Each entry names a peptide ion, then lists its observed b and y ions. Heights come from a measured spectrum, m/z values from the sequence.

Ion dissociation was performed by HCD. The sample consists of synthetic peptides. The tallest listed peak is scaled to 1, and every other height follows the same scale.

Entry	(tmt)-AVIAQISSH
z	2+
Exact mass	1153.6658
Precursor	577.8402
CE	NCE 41
m/z intensidade atribuição
156.077 1.000 y1
243.109 0.250 y2
301.207 0.320 b1
330.141 0.120 y3
400.276 0.730 b2
443.225 0.030 y4
513.360 0.930 b3
584.397 0.940 b4
642.321 0.010 y6
712.456 0.780 b5
825.540 0.100 b6
912.572 0.050 b7
$$$$

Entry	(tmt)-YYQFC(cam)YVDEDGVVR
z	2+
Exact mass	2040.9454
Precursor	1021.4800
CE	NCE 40
m/z intensidade atribuição
175.119 0.470 y1
274.187 0.040 y2
393.234 0.480 b1
430.277 1.000 y4
545.304 0.090 y5
556.297 0.220 b2
674.347 0.340 y6
684.355 0.300 b3
789.374 0.040 y7
831.424 0.120 b4
888.442 0.030 y8
991.455 0.100 b5
1051.505 0.030 y9
1154.518 0.060 b6
1211.536 0.020 y10
1358.604 0.020 y11
$$$$

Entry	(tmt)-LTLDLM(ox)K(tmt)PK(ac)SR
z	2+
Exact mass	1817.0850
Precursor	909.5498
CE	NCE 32
m/z intensidade atribuição
175.119 0.220 y1
262.151 0.060 y2
343.254 0.620 b1
443.787 0.040 y5 2+
444.302 0.380 b2
529.309 0.410 y4
557.386 0.180 b3
573.847 0.230 y7 2+
672.413 1.000 b4
738.426 0.040 y10 2+
778.978 0.030 b9 2+
785.497 0.180 b5
822.494 0.030 b10 2+
886.567 0.190 y5
1033.603 0.030 y6
1146.687 0.140 y7
1261.714 0.040 y8
1289.790 0.040 b7
1374.798 0.040 y9
1475.845 0.050 y10
$$$$

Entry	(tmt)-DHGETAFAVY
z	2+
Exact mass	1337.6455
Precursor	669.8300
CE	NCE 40
m/z intensidade atribuição
182.081 0.113 y1
281.150 0.065 y2
345.197 0.113 b1
385.188 1.000 b5 2+
420.706 0.677 b6 2+
482.256 0.161 b2
494.240 0.048 b7 2+
539.278 0.065 b3
668.320 0.145 b4
769.368 0.097 b5
840.405 0.242 b6
987.473 0.081 b7
1058.510 0.032 b8
$$$$

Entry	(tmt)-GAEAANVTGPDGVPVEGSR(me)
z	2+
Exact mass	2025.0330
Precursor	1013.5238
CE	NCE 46
m/z intensidade atribuição
189.135 0.390 y1
276.167 0.040 y2
287.192 0.420 b1
333.188 0.380 y3
358.229 0.480 b2
462.231 0.050 y4
487.271 1.000 b3
558.308 0.630 b4
561.299 0.020 y5
629.346 0.410 b5
658.352 0.140 y6
743.389 0.520 b6
757.420 0.010 y7
814.442 0.310 y8
842.457 0.090 b7
943.505 0.030 b8
1000.526 0.030 b9
1026.521 0.010 y10
1083.543 0.020 y11
1184.591 0.010 y12
$$$$

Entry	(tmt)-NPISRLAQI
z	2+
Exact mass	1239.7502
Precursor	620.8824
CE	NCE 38
m/z intensidade atribuição
132.102 0.020 y1
260.160 0.080 y2
344.213 1.000 b1
399.245 0.240 b5 2+
441.266 0.060 b2
455.787 0.060 b6 2+
491.306 0.170 b7 2+
554.350 0.310 b3
555.335 0.310 b8 2+
600.383 0.050 y5
641.382 0.100 b4
687.415 0.080 y6
800.499 0.070 y7
897.552 0.940 y8
$$$$

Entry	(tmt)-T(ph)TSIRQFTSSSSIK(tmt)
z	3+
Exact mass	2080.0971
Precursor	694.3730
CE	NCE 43
m/z intensidade atribuição
376.276 1.000 y1
411.184 0.050 b1
434.728 0.020 b5 2+
489.360 0.260 y2
576.392 0.240 y3
599.264 0.020 b3
663.424 0.220 y4
685.385 0.050 y10 2+
741.927 0.030 y11 2+
750.456 0.160 y5
785.444 0.040 y12 2+
835.967 0.060 y13 2+
837.488 0.180 y6
938.536 0.140 y7
1085.604 0.070 y8
1213.663 0.060 y9
$$$$